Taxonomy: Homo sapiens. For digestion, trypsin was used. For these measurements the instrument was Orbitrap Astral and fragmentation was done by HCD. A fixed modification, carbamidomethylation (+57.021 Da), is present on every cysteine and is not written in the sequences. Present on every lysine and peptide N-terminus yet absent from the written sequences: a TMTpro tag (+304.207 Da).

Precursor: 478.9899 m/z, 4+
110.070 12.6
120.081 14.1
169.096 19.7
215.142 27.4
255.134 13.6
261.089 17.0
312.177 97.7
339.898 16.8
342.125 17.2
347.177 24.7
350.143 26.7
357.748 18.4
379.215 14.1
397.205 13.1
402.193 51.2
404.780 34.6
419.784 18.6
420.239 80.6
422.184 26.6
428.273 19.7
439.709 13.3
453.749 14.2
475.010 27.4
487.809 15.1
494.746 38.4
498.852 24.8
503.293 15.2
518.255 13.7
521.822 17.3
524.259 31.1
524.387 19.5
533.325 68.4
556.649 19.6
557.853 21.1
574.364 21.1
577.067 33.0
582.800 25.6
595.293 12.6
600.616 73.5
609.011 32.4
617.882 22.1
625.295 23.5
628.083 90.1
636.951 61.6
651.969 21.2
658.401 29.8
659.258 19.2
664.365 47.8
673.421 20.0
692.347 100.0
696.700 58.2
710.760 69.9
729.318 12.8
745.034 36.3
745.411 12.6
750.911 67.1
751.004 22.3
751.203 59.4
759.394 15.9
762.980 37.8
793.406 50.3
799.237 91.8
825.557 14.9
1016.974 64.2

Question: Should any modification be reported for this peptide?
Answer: No.

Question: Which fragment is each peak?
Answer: y2+ +HR = 312.177 | y4+ +PD = 524.259 | y5+ +A = 595.293 | y6+ +P = 692.347 | y8++ +GE = 439.709 | y11++ +EIE = 625.295 | b1+ +D = 420.239 | b2+ +I = 533.325 | b3+ +M = 664.365 | b4+ +E = 793.406 | y7-H2O++ = 402.193 | int PDH = 350.143 | immonium H = 110.070

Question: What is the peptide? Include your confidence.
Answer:
#1 DIMEIEGEPAPDHR (99%)

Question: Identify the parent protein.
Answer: Microtubule-actin cross-linking factor 1, isoforms 1/2/3/4/5 (MACF1, Q9UPN3), residues 4067 to 4080.

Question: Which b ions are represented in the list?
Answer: b1, b2, b3 and b4.